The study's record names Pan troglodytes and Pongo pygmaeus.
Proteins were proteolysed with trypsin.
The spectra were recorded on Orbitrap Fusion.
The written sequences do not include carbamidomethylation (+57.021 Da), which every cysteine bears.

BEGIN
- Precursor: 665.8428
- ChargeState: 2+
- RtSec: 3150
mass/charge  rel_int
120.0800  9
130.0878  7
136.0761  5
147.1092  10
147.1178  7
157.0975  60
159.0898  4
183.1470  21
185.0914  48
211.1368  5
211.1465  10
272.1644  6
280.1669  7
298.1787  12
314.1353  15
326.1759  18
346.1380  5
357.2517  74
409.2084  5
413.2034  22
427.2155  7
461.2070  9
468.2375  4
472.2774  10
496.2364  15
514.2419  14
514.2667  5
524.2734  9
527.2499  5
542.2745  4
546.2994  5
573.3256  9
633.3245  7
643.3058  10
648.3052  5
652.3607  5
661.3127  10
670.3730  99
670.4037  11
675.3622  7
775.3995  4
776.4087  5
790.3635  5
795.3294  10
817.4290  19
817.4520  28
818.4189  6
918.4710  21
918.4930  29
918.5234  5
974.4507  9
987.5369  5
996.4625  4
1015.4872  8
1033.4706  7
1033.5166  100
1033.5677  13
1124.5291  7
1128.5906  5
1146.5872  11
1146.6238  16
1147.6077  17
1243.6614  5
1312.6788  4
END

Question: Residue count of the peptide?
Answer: The peptide is 12 residues long.

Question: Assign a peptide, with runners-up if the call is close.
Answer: SPIDTFPTDPIK
Assignment confidence: almost certain, 99%

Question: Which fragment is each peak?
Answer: [(120.0800, "imm. F"), (130.0878, "y1-NH3"), (157.0975, "a2"), (185.0914, "b2"), (211.1465, "internal PI"), (280.1669, "b3-H2O"), (298.1787, "b3"), (314.1353, "internal PTD"), (357.2517, "y3"), (413.2034, "b4"), (427.2155, "internal PIDT"), (461.2070, "internal DTFP"), (472.2774, "y4"), (496.2364, "b5-H2O"), (514.2419, "b5"), (524.2734, "internal PTDPI"), (573.3256, "y5"), (633.3245, "a6"), (643.3058, "b6-H2O"), (652.3607, "y6-H2O"), (661.3127, "b6"), (670.3730, "y6"), (817.4520, "y7"), (918.4930, "y8"), (974.4507, "b9"), (1033.5166, "y9"), (1128.5906, "y10-H2O"), (1146.5872, "y10"), (1243.6614, "y11")]

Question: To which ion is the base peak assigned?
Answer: The annotation at m/z 1033.5166 is y9, which stands for the last 9 residues (DTFPTDPIK), charge 1+.

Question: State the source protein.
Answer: acid phosphatase (CK820_G0029993, A0A2J8QIQ7, Pan troglodytes), residues 48 to 59 (shared; other genes: 3).

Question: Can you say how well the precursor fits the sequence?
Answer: Expected m/z 665.8481; deviation -7.9 ppm.